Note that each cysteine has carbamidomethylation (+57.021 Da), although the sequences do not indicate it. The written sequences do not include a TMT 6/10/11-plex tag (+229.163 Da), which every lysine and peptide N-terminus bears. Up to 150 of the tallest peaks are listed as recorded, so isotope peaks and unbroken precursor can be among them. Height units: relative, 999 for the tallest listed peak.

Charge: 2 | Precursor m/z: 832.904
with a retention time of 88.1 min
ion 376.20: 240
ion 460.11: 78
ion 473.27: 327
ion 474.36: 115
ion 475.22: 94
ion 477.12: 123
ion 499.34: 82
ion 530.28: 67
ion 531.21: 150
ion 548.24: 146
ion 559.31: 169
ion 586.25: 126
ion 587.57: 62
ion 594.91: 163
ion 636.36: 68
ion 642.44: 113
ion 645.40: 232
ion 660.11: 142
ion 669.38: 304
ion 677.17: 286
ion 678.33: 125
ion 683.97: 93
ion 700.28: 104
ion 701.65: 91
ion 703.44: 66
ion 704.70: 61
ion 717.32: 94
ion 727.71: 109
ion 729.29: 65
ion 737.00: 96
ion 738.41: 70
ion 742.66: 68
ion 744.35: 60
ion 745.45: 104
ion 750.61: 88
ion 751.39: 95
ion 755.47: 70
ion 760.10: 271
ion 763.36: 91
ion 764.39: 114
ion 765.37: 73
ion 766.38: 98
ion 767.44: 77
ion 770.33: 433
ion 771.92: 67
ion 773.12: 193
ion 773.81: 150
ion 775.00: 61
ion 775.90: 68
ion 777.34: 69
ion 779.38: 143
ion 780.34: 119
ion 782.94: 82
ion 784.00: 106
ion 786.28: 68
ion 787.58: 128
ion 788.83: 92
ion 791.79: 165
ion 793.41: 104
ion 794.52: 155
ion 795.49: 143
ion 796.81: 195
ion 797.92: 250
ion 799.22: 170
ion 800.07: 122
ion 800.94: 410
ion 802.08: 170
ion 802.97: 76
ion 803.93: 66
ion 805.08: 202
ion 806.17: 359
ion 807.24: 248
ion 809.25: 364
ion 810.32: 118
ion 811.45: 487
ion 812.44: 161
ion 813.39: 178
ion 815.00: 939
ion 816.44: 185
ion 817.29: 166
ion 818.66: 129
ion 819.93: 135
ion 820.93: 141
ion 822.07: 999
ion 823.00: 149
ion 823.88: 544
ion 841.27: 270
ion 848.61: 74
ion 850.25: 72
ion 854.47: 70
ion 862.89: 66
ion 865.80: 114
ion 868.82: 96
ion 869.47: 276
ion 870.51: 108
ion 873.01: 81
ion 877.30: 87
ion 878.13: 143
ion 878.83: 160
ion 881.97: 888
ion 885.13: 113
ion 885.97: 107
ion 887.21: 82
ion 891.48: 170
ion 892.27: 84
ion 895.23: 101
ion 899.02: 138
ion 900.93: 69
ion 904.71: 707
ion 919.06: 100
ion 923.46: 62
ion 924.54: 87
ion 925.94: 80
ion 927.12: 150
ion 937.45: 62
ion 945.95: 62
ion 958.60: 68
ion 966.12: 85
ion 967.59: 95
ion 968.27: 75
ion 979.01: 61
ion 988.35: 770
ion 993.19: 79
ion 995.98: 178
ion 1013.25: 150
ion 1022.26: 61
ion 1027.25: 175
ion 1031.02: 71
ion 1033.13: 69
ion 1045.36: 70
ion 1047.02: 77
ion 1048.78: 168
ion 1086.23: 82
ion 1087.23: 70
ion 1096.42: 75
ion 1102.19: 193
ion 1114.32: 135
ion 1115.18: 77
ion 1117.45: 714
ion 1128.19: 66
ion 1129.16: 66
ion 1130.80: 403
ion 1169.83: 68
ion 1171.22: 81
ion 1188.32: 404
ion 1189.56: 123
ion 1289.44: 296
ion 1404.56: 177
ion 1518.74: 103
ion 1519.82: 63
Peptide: GPDGLTAFEATDNQ
Confidence: 99%
Formula: C68[13C]4H110N17[15N]O27 | Matched intensity: 22% | Backbone bonds with an ion: 9 of 13 | Source protein: Myotrophin (MTPN, P58546) | Location: 98-111 | Order not fixed by the main ion series: G1-L5
Peak annotations: 376.20 = y3, 460.11 = y4-NH3, 477.12 = y4, 548.24 = y5, 660.11 = y6-NH3, 669.38 = b5, 677.17 = y6, 678.33 = y6 isotope, 770.33 = b6, 823.88 = prec-H2O++, 841.27 = b7, 895.23 = y8, 988.35 = b8, 1117.45 = b9, 1188.32 = b10, 1289.44 = b11, 1404.56 = b12, 1518.74 = b13, 1519.82 = b13 isotope

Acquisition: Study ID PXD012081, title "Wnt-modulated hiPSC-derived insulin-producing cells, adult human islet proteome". The sample was taken from Homo sapiens. enzyme=trypsin. How were the spectra acquired? On Orbitrap Fusion, using CID. Fragment tolerance: 0.5 m/z.